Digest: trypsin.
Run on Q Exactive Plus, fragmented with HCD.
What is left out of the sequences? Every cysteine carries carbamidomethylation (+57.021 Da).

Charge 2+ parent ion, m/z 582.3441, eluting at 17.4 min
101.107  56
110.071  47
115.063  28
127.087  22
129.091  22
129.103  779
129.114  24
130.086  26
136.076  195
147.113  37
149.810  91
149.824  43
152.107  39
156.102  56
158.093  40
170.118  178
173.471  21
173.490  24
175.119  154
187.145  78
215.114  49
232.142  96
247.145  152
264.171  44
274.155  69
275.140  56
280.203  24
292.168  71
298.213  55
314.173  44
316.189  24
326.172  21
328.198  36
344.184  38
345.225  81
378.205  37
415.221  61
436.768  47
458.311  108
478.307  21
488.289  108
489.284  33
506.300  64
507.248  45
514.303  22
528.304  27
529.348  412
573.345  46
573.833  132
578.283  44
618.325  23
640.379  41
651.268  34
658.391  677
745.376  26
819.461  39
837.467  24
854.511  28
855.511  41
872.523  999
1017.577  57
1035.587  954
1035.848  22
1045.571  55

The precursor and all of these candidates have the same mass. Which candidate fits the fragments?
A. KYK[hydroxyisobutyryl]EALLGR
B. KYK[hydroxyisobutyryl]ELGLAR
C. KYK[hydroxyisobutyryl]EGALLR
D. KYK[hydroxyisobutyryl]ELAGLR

Selected: A, KYK[hydroxyisobutyryl]EALLGR.

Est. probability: 90%
Ions assigned: 872.523: y7; 1035.587: y8; 658.391: y6; 529.348: y5; 136.076: imm Y; 175.119: y1; 573.833: precursor-17(2+); 488.289: b3-18; 458.311: y4; 232.142: y2; 345.225: y3; 292.168: b2; 274.155: b2-18; 506.300: b3; 415.221: internal K[hydroxyisobutyryl]EA; 1017.577: y8-18; 275.140: b2-17; 101.107: a1; 298.213: internal ALL; 215.114: y2-17; 436.768: y7(2+); 573.345: precursor-18(2+); 507.248: internal YK[hydroxyisobutyryl]E; 314.173: internal EAL; 264.171: a2; 578.283: internal YK[hydroxyisobutyryl]EA; 640.379: y6-18; 158.093: y1-17; 819.461: b6; 344.184: internal K[hydroxyisobutyryl]E; 378.205: internal YK[hydroxyisobutyryl]; 328.198: y3-17; 854.511: y7-18; 528.304: internal K[hydroxyisobutyryl]EAL; 129.114: imm R; 316.189: internal K[hydroxyisobutyryl]E-28; 326.172: internal K[hydroxyisobutyryl]E-18; 478.307: a3